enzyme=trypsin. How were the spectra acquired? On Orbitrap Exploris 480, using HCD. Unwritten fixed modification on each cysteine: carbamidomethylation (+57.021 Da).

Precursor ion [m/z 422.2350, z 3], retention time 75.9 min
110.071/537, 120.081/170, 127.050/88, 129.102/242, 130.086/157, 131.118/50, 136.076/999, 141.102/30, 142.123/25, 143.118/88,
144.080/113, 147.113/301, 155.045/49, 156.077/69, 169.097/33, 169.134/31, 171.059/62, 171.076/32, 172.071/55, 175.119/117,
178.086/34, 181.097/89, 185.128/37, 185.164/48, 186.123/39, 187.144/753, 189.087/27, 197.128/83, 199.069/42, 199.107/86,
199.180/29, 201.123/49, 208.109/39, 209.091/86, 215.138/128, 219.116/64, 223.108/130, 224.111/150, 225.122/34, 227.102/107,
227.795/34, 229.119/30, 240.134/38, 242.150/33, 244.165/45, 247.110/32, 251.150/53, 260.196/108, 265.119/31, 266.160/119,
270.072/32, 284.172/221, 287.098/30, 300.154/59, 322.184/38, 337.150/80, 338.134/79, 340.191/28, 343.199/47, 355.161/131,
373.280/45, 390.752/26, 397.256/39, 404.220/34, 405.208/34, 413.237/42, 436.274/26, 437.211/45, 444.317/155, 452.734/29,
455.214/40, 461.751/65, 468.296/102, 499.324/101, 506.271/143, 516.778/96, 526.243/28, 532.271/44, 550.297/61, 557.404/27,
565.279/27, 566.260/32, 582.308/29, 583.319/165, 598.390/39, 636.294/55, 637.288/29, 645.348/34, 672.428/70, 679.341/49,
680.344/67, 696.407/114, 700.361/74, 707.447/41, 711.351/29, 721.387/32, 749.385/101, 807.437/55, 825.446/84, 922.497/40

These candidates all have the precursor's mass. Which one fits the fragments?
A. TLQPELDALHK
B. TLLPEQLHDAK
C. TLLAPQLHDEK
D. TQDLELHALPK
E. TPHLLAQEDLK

Choose A, TLQPELDALHK.

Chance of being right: 99%
Fragment ions: 110.071 = immonium H, 129.102 = y1-H2O, 130.086 = y1-NH3, 147.113 = y1, 187.144 = a2, 197.128 = b2-H2O, 215.138 = b2, 266.160 = y2-H2O, 284.172 = y2, 300.154 = internal LDA, 322.184 = internal ALH, 337.150 = internal QPE-H2O, 340.191 = y6-NH3^2, 343.199 = b3, 355.161 = internal QPE, 397.256 = y3, 404.220 = y7-H2O^2, 413.237 = internal LDAL, 437.211 = internal DALH, 455.214 = internal PELD, 461.751 = y8^2, 468.296 = y4, 516.778 = y9-H2O^2, 583.319 = y5, 696.407 = y6, 807.437 = y7-H2O, 825.446 = y7, 922.497 = y8